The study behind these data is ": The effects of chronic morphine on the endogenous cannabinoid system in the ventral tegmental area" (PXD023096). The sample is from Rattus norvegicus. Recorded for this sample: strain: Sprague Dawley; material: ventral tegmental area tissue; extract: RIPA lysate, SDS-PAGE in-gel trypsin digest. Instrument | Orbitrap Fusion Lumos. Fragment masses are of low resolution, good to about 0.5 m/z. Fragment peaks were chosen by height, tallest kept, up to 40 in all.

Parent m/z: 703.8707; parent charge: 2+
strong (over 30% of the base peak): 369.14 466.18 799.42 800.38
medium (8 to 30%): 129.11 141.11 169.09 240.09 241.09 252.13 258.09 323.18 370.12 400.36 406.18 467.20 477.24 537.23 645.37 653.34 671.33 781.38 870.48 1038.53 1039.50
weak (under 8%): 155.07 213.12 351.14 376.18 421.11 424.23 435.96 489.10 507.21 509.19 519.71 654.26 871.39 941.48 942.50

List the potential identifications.
[-17.0265]-QEQPAAPGPATTKK (very strong)

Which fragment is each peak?
mz,ion
376.18,y(3)
477.24,y(4)
645.37,y(6)
799.42,y(8)
400.36,y(8)++
870.48,y(9)
435.96,y(9)++
941.48,y(10)
1038.53,y(11)
519.71,y(11)++
241.09,b(2)
369.14,b(3)
466.18,b(4)
537.23,b(5)
129.11,y(1)-H2O
258.09,y(2)-NH3
781.38,y(8)-H2O
351.14,b(3)-H2O
213.12,a(2)
509.19,a(5)
370.12,b(3) M+1
467.20,b(4) M+1
800.38,y(8) M+1
871.39,y(9) M+1
942.50,y(10) M+1
1039.50,y(11) M+1